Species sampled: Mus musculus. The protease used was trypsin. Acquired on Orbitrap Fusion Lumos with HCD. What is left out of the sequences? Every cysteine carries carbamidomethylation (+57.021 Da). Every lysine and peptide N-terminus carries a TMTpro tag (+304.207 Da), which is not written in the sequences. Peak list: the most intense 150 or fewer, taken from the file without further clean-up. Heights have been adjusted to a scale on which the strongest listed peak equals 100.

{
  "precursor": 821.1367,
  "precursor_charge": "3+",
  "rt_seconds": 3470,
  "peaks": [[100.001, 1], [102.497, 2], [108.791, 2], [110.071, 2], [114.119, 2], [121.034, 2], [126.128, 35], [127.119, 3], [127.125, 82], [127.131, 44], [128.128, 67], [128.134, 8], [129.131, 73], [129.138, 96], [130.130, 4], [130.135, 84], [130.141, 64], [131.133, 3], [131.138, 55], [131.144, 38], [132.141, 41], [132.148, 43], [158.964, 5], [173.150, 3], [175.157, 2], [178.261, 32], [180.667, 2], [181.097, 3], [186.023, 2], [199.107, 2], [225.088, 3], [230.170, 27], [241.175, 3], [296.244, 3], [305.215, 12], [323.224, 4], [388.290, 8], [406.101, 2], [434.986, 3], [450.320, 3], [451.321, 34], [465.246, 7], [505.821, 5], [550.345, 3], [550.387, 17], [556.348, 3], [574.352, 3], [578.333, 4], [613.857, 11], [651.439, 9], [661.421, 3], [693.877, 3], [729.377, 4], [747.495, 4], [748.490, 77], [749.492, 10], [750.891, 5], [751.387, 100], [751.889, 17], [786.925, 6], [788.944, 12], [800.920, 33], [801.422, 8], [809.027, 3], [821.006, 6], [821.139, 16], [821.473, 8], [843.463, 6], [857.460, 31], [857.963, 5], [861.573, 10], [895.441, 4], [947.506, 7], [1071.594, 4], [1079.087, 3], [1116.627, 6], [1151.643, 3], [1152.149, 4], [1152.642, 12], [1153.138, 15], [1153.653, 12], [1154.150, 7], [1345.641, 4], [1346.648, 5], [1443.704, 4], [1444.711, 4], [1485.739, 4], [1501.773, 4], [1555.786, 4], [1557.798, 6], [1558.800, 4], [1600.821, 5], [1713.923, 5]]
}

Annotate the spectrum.
126.128,reporter
127.119,reporter
127.125,reporter
127.131,reporter
128.128,reporter
128.134,reporter
129.131,reporter
129.138,reporter
130.130,reporter
130.135,reporter
130.141,reporter
131.133,reporter
131.138,reporter
131.144,reporter
132.141,reporter
132.148,reporter
181.097,internal-PT-H2O
199.107,internal-PT
305.215,cleaved tag
451.321,y1+
465.246,b1+
505.821,b3++
550.387,y2+
556.348,b4++
578.333,b2+
613.857,b5++
651.439,y3+
693.877,b6++
748.490,y4+
749.492,y4+ isotope
751.387,b7++
751.889,b7++ isotope
800.920,b8++
801.422,b8++ isotope
821.139,precursor+++
821.473,precursor+++ isotope
857.460,b9++
857.963,b9++ isotope
861.573,y5+
947.506,b11-H2O++
1501.773,b7+
1600.821,b8+
1713.923,b9+

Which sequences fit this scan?
CIKTDCDVLPTVK
Chance of being right: 99%

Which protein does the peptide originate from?
Complement factor H (Cfh, P06909), residues 989 to 1001.

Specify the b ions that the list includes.
b1, b2, b3, b4, b5, b6, b7, b8 and b9.